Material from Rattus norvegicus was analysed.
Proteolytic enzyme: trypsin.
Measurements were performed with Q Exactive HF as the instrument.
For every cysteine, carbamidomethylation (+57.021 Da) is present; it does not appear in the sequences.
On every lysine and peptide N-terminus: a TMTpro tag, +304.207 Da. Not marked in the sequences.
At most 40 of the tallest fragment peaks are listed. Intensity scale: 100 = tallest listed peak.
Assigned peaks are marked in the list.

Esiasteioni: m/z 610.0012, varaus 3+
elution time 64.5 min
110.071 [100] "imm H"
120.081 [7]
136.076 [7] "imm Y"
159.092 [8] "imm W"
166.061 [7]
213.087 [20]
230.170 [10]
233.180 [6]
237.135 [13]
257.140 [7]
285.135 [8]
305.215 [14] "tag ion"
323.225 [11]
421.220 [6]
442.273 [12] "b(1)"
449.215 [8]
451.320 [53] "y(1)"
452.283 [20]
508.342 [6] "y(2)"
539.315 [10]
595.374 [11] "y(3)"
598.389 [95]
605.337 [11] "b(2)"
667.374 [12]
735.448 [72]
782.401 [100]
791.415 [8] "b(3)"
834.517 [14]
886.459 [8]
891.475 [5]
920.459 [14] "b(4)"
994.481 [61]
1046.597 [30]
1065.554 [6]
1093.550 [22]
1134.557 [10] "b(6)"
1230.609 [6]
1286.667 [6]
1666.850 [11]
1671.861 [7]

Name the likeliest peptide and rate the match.
HYWEVDVSGK 0.99

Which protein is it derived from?
Similar to 9230105E10Rik protein (Trim5, F7FKX1), residues 353 to 362 (shared; other genes: 1).

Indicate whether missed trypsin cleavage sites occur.
No site was missed.

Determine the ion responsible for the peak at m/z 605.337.
Ion b(2) is the peak at m/z 605.337: the first 2 residues (HY), charge 1+.